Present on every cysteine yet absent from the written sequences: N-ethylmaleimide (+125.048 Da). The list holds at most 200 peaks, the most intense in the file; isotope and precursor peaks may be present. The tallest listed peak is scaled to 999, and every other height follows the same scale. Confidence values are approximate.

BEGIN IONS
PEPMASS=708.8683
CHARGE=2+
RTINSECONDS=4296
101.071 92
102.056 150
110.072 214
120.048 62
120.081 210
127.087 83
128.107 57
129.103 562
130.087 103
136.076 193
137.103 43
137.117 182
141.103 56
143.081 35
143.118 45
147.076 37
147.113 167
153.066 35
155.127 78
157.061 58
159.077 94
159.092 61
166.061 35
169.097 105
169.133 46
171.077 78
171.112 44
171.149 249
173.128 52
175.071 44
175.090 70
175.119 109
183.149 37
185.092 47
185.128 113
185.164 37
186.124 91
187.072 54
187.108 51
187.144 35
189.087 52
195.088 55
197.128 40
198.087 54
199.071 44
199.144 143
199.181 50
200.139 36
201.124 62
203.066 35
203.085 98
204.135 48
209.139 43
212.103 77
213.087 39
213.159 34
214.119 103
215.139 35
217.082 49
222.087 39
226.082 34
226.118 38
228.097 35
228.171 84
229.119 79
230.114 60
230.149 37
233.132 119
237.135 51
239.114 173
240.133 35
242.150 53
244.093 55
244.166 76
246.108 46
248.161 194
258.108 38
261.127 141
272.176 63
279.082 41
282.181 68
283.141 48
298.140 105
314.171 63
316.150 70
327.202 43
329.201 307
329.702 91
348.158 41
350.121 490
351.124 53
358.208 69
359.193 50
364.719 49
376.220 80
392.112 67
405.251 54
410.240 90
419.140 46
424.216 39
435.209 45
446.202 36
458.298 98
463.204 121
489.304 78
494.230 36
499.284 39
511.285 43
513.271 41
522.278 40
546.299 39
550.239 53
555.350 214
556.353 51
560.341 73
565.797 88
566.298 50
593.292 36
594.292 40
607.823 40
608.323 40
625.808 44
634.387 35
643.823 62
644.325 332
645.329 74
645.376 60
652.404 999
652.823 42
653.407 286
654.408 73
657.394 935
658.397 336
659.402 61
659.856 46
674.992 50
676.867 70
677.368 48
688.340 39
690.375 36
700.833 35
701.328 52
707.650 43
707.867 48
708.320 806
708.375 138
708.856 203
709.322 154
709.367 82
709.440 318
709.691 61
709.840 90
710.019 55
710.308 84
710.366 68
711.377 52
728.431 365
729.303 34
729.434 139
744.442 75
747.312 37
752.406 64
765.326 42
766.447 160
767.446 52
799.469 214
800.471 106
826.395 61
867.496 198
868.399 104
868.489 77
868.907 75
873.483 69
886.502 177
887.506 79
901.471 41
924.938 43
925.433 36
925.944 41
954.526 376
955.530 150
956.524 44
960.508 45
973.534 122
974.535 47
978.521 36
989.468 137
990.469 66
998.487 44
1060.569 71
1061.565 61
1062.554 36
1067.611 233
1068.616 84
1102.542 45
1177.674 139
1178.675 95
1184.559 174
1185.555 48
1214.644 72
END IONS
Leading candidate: AMM[+15.9949]LSTNPPPITK, secure, 99%
Modified residues: oxidation on M3; Formula: C61H105N15O19S2; Precursor mass error: +4.8 ppm; Backbone bonds with an ion: 10 of 12; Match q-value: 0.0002; Protein match: IGF-II mRNA-binding protein, isoform L (Imp, M9NF14); Position in protein: 524-536; Taxon: Drosophila melanogaster; Precursor neutral mass: 1415.722 Da; Order not shown by the fragments: A1-M2, P10-I11
Fragment matches: 147.11 (y(1)), 248.16 (y(2)), 458.30 (y(4)), 555.35 (y(5)), 652.40 (y(6)), 766.45 (y(7)), 867.50 (y(8)), 954.53 (y(9)), 1067.61 (y(10)), 1214.64 (y(11)), 607.82 (y(11)(2+)), 203.09 (b(2)), 350.12 (b(3)), 463.20 (b(4)), 550.24 (b(5)), 765.33 (b(7)), 129.10 (y(1)-H2O), 130.09 (y(1)-NH3), 230.15 (y(2)-H2O), 634.39 (y(6)-H2O), 701.33 (b(7)-CH4SO), 747.31 (b(7)-H2O), 175.09 (a(2)), 435.21 (a(4)), 676.87 (prec-CH4SO(2+)), 348.16 (int M[+15.9949]LS), 405.25 (int PPPI), 351.12 (b(3) isotope), 556.35 (y(5) isotope), 608.32 (y(11)(2+) isotope), 653.41 (y(6) isotope), 654.41 (y(6) 2nd isotope), 677.37 (prec-CH4SO(2+) isotope), 767.45 (y(7) isotope), 955.53 (y(9) isotope), 1068.62 (y(10) isotope)
Another precursor seems to contribute: VKVNGFVESTSSSAAPAIQTK, charge 3, m/z 707.72; its peaks: 228.17 (b(2)), 376.22 (y(3)), 489.30 (y(4)), 560.34 (y(5)), 645.38 (b(6)), 657.39 (y(6)), 728.43 (y(7)), 744.44 (b(7)), 799.47 (y(8)), 873.48 (b(8)), 886.50 (y(9)), 973.53 (y(10)), 1060.57 (y(11)), 1061.57 (b(10))

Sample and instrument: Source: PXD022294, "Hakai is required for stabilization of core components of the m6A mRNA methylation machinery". The specimen is from Drosophila melanogaster. Sample conditions: strain: S2R+; material: cells; silac mix: Hakai knockdown (heavy) vs lacZ control knockdown (light), forward. Proteins were proteolysed with trypsin. Run on Q Exactive Plus, fragmented with HCD.